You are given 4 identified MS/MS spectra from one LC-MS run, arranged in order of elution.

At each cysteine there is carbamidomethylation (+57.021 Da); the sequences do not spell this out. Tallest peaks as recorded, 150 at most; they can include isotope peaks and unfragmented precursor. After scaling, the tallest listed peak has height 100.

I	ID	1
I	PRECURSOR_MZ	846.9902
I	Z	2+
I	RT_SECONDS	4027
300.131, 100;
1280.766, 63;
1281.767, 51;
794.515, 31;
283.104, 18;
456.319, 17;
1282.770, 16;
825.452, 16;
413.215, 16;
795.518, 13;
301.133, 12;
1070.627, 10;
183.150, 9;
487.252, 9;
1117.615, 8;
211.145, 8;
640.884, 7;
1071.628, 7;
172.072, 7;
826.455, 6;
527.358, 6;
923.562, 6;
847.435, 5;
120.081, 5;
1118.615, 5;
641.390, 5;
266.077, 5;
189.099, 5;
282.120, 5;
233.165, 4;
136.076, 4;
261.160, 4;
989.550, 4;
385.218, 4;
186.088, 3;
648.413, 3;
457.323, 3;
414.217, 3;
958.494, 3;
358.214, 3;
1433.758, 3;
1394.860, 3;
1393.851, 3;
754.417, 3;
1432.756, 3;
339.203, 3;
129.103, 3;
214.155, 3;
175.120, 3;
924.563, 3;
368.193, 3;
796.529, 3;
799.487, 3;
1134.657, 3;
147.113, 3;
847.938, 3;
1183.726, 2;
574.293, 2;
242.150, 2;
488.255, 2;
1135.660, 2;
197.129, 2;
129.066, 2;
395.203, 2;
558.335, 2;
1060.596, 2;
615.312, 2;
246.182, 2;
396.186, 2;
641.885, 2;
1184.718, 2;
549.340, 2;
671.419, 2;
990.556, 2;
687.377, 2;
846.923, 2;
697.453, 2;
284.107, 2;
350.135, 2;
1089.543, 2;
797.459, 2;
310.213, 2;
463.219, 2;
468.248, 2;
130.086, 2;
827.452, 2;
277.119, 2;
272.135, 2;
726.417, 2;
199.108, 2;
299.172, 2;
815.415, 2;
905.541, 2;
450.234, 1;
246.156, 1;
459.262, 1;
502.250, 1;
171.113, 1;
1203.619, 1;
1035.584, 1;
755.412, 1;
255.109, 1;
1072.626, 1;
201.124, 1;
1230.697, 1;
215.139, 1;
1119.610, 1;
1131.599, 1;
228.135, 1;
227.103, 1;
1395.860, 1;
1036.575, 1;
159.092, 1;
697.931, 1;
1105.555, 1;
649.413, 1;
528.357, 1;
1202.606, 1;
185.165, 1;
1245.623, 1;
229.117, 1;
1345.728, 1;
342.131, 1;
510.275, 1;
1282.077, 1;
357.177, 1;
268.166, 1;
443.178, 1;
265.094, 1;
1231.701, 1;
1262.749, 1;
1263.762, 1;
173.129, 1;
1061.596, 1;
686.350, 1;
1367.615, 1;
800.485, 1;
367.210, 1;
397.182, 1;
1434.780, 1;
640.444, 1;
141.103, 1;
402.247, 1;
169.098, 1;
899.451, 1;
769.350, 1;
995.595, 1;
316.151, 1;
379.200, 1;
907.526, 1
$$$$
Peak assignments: y1+ +K at 147.113, y2+ +V at 246.182, y4+ +PL at 456.319, y5+ +A at 527.358, y6+ +L at 640.444, y8+ +PG at 794.515, y9+ +E at 923.562, y10+ +F at 1070.627, y12+ +PI at 1280.766, y12++ at 640.884, y13+ +I at 1393.851, b2+ +NG at 172.072, b3+ +Q at 300.131, b4+ +I at 413.215, y1-H2O+ at 129.103, y1-NH3+ at 130.086, y9-H2O+ at 905.541, y12-H2O+ at 1262.749, b3-H2O+ at 282.120, b3-NH3+ at 283.104, b4-H2O+ at 395.203, b4-NH3+ at 396.186, a3+ at 272.135, a4+ at 385.218, int(AP-CO) at 141.103, int(AP) at 169.098, int(GL) at 171.113, int(IP-CO) at 183.150, int(GQ) at 186.088, int(EP-CO) at 199.108, int(IP) at 211.145, int(QI-CO) at 214.155, int(EP) at 227.103, int(IF-CO) at 233.165, int(QI) at 242.150, int(IF) at 261.160, int(PGL) at 268.166, int(FE) at 277.119, int(GQI) at 299.172, int(PLV) at 310.213, int(QIP) at 339.203, int(PIF) at 358.214, int(PIFE) at 487.252, int(PGLAPL) at 549.340, immonium F at 120.081, b3-NH3+ M+1 at 284.107, b3+ M+1 at 301.133, b4-NH3+ M+1 at 397.182, b4+ M+1 at 414.217, y4+ M+1 at 457.323, int(PIFE) M+1 at 488.255, y5+ M+1 at 528.357, y12++ M+1 at 641.390, y12++ M+2 at 641.885, y8+ M+1 at 795.518, y8+ M+2 at 796.529, y9+ M+1 at 924.563, y10+ M+1 at 1071.628, y10+ M+2 at 1072.626, y12-H2O+ M+1 at 1263.762, y12+ M+1 at 1281.767, y12+ M+2 at 1282.770, y13+ M+1 at 1394.860, y13+ M+2 at 1395.860
Sequences that fit: {"NGQIPIFEPGLAPLVK": "99%"}
Molecular formula: C80H129N19O21
Precursor error: +2.8 ppm
Neutral mass: 1691.966 Da
Stretches of unproven order: N1-G2, P5-I6, P9-G10, P13-L14

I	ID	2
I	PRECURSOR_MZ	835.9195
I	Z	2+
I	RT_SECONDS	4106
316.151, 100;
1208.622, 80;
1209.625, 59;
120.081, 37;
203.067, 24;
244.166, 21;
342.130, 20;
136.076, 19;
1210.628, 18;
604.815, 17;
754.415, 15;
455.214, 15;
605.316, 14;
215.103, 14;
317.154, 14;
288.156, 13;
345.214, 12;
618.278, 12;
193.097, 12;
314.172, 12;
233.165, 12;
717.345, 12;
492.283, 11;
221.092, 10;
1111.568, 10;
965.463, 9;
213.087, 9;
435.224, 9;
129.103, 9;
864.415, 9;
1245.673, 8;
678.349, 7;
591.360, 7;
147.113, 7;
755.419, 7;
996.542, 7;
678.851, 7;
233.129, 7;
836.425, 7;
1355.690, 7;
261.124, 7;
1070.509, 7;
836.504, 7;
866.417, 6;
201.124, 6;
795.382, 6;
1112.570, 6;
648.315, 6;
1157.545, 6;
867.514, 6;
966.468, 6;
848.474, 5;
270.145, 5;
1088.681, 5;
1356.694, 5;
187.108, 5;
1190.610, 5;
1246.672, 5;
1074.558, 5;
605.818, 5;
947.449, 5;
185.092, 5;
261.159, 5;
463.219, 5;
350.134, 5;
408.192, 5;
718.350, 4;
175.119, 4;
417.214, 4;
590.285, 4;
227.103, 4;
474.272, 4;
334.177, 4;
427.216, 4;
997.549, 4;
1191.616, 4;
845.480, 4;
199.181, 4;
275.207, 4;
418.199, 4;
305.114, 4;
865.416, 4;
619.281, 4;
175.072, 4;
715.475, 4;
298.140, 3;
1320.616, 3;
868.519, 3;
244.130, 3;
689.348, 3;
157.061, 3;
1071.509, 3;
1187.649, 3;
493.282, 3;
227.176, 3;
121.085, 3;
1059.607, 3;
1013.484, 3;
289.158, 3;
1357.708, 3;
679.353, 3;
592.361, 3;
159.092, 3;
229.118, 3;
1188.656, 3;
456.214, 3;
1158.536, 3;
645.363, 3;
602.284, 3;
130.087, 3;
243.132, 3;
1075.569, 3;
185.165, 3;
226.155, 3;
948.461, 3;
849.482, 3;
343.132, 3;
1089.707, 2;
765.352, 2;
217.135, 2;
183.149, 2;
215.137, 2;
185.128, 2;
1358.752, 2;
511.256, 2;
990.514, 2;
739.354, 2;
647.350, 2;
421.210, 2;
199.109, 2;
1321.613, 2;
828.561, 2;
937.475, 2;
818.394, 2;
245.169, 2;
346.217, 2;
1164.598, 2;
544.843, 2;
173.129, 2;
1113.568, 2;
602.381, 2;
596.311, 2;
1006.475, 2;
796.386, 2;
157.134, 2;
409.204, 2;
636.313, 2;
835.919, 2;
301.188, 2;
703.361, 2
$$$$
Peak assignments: y1+ +K at 147.113, y2+ +P at 244.166, y3+ +T at 345.214, y4+ +F at 492.283, y6+ +YV at 754.415, y8+ +EI at 996.542, y9+ +D at 1111.568, y10+ +P at 1208.622, y10++ at 604.815, y11+ +F at 1355.690, y11++ at 678.349, b2+ +SD at 203.067, b3+ +L at 316.151, b4+ +F at 463.219, y1-H2O+ at 129.103, y1-NH3+ at 130.087, y2-H2O+ at 226.155, y4-H2O+ at 474.272, y10-H2O+ at 1190.610, b3-H2O+ at 298.140, a2+ at 175.072, a3+ at 288.156, a4+ at 435.224, prec++ at 835.919, int(PD-CO) at 185.092, int(TP) at 199.109, int(DL-CO) at 201.124, int(PD) at 213.087, int(EI-CO) at 215.137, int(DL) at 229.118, int(LF-CO) at 233.165, int(EI) at 243.132, int(LF) at 261.159, int(PDE) at 342.130, int(PDEI) at 455.214, int(YVFT) at 511.256, int(PDEIY) at 618.278, int(PDEIYV) at 717.345, immonium F at 120.081, immonium Y at 136.076, immonium F M+1 at 121.085, y2+ M+1 at 245.169, a3+ M+1 at 289.158, b3+ M+1 at 317.154, int(PDE) M+1 at 343.132, y3+ M+1 at 346.217, int(PDEI) M+1 at 456.214, y4+ M+1 at 493.282, y10++ M+1 at 605.316, y10++ M+2 at 605.818, int(PDEIY) M+1 at 619.281, y11++ M+1 at 678.851, y11++ M+2 at 679.353, int(PDEIYV) M+1 at 718.350, y6+ M+1 at 755.419, y8+ M+1 at 997.549, y9+ M+1 at 1112.570, y9+ M+2 at 1113.568, y10-H2O+ M+1 at 1191.616, y10+ M+1 at 1209.625, y10+ M+2 at 1210.628, y11+ M+1 at 1356.694, y11+ M+2 at 1357.708
Sequences that fit: {"SDLFPDEIYVFTPK": "99%"}
Molecular formula: C80H115N15O24
Precursor error: +0.3 ppm
Neutral mass: 1669.824 Da
Stretches of unproven order: S1-D2, E7-I8, Y9-V10

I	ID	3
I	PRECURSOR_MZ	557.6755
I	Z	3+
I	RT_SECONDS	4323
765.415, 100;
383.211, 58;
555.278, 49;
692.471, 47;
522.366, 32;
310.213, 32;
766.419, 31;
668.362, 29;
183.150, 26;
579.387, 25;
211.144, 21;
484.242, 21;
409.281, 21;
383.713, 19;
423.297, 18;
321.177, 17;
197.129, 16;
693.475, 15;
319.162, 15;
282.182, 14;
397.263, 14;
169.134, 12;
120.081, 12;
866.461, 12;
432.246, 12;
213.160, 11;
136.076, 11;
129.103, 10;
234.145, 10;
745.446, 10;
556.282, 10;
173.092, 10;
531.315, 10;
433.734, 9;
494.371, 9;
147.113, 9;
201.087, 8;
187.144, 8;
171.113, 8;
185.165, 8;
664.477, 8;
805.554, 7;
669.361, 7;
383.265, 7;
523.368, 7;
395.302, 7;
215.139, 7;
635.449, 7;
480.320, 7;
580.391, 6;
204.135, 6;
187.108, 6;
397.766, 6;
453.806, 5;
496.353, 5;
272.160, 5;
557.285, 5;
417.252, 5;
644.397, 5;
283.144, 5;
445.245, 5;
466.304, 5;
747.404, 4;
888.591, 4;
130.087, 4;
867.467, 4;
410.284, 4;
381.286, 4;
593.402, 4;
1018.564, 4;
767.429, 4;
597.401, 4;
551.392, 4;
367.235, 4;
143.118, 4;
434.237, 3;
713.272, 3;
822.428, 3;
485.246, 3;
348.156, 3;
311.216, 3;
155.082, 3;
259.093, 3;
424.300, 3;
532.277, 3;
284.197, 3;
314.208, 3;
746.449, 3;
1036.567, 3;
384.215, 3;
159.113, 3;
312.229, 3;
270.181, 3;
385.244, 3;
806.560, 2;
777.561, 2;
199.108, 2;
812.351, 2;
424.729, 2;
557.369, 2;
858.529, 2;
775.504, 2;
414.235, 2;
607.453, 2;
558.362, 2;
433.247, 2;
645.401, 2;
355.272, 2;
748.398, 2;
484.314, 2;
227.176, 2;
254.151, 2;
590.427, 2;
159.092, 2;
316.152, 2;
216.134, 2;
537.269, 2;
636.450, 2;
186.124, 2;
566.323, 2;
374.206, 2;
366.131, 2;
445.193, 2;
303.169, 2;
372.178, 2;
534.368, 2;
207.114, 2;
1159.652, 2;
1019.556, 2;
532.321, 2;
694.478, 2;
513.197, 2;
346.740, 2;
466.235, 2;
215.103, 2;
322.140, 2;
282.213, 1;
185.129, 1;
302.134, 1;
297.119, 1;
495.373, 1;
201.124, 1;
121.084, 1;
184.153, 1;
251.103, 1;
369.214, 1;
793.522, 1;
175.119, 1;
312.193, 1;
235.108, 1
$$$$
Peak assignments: y1+ +K at 147.113, y2+ +S at 234.145, y3+ +S at 321.177, y4+ +Y at 484.242, y5+ +A at 555.278, y6+ +L at 668.362, y7+ +P at 765.415, y7++ at 383.211, y8+ +T at 866.461, y8++ at 433.734, y10+ +GI at 1036.567, b2+ +LP at 211.144, b3+ +V at 310.213, b4+ +I at 423.297, b5+ +V at 522.366, b6+ +I at 635.449, b7+ +G at 692.471, b8+ +I at 805.554, y1-H2O+ at 129.103, y1-NH3+ at 130.087, y2-H2O+ at 216.134, y3-H2O+ at 303.169, y4-H2O+ at 466.235, y5-H2O+ at 537.269, y7-H2O+ at 747.404, y7-H2O++ at 374.206, y8-H2O++ at 424.729, y10-H2O+ at 1018.564, y11-H2O++ at 566.323, b9-H2O+ at 888.591, a2+ at 183.150, a4+ at 395.302, a5+ at 494.371, a6+ at 607.453, a7+ at 664.477, a8+ at 777.561, int(IG-CO) at 143.118, int(PV-CO) at 169.134, int(IG) at 171.113, int(LA) at 185.129, int(VI-CO) at 185.165, int(IT-CO) at 187.144, int(PV) at 197.129, int(TP) at 199.108, int(AY-CO) at 207.114, int(VI) at 213.160, int(IT) at 215.139, int(AY) at 235.108, int(YS) at 251.103, int(GIT-H2O) at 254.151, int(VIG) at 270.181, int(GIT) at 272.160, int(PLA) at 282.182, int(IGI) at 284.197, int(ITP) at 312.193, int(VIV) at 312.229, int(AYS) at 322.140, int(GITP) at 369.214, int(IVIG) at 383.265, int(IGIT) at 385.244, int(PVIV) at 409.281, int(PLAY) at 445.245, int(PLAYS) at 532.277, int(PVIVIG) at 579.387, immonium Y at 136.076, a2+ M+1 at 184.153, b3+ M+1 at 311.216, y7++ M+1 at 383.713, y7++ M+2 at 384.215, int(PVIV) M+1 at 410.284, b4+ M+1 at 424.300, y8++ M+1 at 434.237, y4+ M+1 at 485.246, a5+ M+1 at 495.373, b5+ M+1 at 523.368, y5+ M+1 at 556.282, y5+ M+2 at 557.285, int(PVIVIG) M+1 at 580.391, b6+ M+1 at 636.450, y6+ M+1 at 669.361, b7+ M+1 at 693.475, b7+ M+2 at 694.478, y7-H2O+ M+1 at 748.398, y7+ M+1 at 766.419, y7+ M+2 at 767.429, b8+ M+1 at 806.560, y8+ M+1 at 867.467, y10-H2O+ M+1 at 1019.556
Sequences that fit: {"LPVIVIGITPLAYSSK": "99%"}
Molecular formula: C80H135N17O21
Precursor error: +1.7 ppm
Neutral mass: 1670.005 Da
Stretches of unproven order: L1-P2

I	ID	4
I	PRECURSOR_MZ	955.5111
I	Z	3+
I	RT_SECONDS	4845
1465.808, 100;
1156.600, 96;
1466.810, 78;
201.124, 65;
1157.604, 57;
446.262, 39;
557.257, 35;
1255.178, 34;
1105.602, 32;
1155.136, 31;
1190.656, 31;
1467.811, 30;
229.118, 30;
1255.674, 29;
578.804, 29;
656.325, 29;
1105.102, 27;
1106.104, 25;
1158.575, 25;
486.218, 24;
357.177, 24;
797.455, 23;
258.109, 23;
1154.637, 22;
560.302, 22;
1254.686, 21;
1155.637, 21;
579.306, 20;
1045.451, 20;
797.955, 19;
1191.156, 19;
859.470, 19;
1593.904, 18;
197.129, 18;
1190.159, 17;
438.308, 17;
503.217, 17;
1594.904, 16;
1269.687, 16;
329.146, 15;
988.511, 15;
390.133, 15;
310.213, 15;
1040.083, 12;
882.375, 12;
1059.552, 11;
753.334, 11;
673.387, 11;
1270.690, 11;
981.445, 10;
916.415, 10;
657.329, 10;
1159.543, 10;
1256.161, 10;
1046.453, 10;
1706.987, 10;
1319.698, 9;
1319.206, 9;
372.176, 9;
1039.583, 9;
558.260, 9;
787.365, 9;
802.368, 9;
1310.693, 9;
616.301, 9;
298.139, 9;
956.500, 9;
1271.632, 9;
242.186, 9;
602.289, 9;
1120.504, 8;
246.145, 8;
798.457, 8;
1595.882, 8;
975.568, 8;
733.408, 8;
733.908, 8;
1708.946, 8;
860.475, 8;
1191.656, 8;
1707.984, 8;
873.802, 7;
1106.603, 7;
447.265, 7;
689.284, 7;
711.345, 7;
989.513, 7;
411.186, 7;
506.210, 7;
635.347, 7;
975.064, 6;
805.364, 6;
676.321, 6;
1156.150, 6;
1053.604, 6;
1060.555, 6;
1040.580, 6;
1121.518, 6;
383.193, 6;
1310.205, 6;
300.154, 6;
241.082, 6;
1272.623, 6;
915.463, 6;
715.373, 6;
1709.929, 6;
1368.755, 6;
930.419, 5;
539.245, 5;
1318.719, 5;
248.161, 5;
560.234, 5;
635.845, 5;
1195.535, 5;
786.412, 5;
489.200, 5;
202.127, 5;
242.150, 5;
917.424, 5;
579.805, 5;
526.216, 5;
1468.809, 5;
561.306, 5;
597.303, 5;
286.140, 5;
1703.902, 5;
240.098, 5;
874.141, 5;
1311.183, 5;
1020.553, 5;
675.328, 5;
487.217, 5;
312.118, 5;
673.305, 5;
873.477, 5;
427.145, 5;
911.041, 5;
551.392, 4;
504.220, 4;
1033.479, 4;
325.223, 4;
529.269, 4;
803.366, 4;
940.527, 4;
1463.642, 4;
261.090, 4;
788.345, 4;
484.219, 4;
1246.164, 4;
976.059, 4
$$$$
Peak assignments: y2+ +TK at 248.161, y4+ +PT at 446.262, y5+ +N at 560.302, y6+ +L at 673.387, y7+ +W at 859.470, y8+ +E at 988.511, y9+ +A at 1059.552, y10+ +P at 1156.600, y10++ at 578.804, y11+ +L at 1269.687, y11++ at 635.347, y12+ +V at 1368.755, y13+ +P at 1465.808, y13++ at 733.408, y14+ +K at 1593.904, y14++ at 797.455, y15+ +I at 1706.987, y17++ +EI at 975.064, y18++ +E at 1039.583, y19++ +M at 1105.102, y20++ +V at 1154.637, y21++ +A at 1190.159, y22++ +E at 1254.686, y23++ +Q at 1318.719, b2+ +DL at 229.118, b3+ +Q at 357.177, b4+ +E at 486.218, b5+ +A at 557.257, b6+ +V at 656.325, b7+ +M at 787.365, b8+ +E at 916.415, b9+ +E at 1045.451, b11+ +II at 1271.632, y22-NH3++ at 1246.164, y23-NH3++ at 1310.205, b5-H2O+ at 539.245, a2+ at 201.124, a5+ at 529.269, int(PV) at 197.129, int(QE-H2O) at 240.098, int(LQ) at 242.150, int(IK) at 242.186, int(QE) at 258.109, int(ME) at 261.090, int(PAE) at 298.139, int(EAV) at 300.154, int(PVL) at 310.213, int(KPV) at 325.223, int(QEA) at 329.146, int(EEI) at 372.176, int(MEE) at 390.133, int(IKPV) at 438.308, int(PAEW) at 484.219, int(VMEE) at 489.200, int(MEEI) at 503.217, int(PAEWL) at 597.303, int(PAEWLN) at 711.345, a2+ M+1 at 202.127, y4+ M+1 at 447.265, b4+ M+1 at 487.217, int(MEEI) M+1 at 504.220, b5+ M+1 at 558.260, y5+ M+1 at 561.306, y10++ M+1 at 579.306, y10++ M+2 at 579.805, y11++ M+1 at 635.845, b6+ M+1 at 657.329, y13++ M+1 at 733.908, y14++ M+1 at 797.955, y14++ M+2 at 798.457, y7+ M+1 at 860.475, b8+ M+1 at 917.424, y17++ M+1 at 975.568, y17++ M+2 at 976.059, y8+ M+1 at 989.513, y18++ M+1 at 1040.083, y18++ M+2 at 1040.580, b9+ M+1 at 1046.453, y9+ M+1 at 1060.555, y19++ M+1 at 1105.602, y19++ M+2 at 1106.104, y19++ M+3 at 1106.603, y20++ M+1 at 1155.136, y20++ M+2 at 1155.637, y20++ M+3 at 1156.150, y10+ M+1 at 1157.604, y21++ M+1 at 1190.656, y21++ M+2 at 1191.156, y21++ M+3 at 1191.656, y22++ M+1 at 1255.178, y22++ M+2 at 1255.674, y22++ M+3 at 1256.161, y11+ M+1 at 1270.690, b11+ M+1 at 1272.623, y23-NH3++ M+1 at 1310.693, y23-NH3++ M+2 at 1311.183, y23++ M+1 at 1319.206, y23++ M+2 at 1319.698, y13+ M+1 at 1466.810, y13+ M+2 at 1467.811, y13+ M+3 at 1468.809, y14+ M+1 at 1594.904, y14+ M+2 at 1595.882, y15+ M+1 at 1707.984
Sequences that fit: {"DLQEAVMEEIIKPVLPAEWLNPTTK": "99%"}
Molecular formula: C130H210N30O40S
Precursor error: +2.6 ppm
Neutral mass: 2863.511 Da
Stretches of unproven order: D1-L2, P22-T23, T24-K25
Further peaks fit a co-eluting peptide: EGVITVEEGTGLEDELDVVEGMQFDR, charge 3, m/z 956.12; its peaks: b3+ at 286.140, y6+ at 753.334, y7+ at 882.375, y8+ at 981.445, y10+ at 1195.535

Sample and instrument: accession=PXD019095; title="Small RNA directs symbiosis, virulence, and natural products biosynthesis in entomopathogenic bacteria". The biological material was derived from Photorhabdus laumondii. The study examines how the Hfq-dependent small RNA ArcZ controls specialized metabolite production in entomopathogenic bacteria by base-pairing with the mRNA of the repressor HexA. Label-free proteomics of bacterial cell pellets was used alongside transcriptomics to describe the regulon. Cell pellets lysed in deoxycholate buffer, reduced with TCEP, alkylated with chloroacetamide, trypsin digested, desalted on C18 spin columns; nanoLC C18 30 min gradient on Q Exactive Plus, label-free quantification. Protein cleavage by trypsin.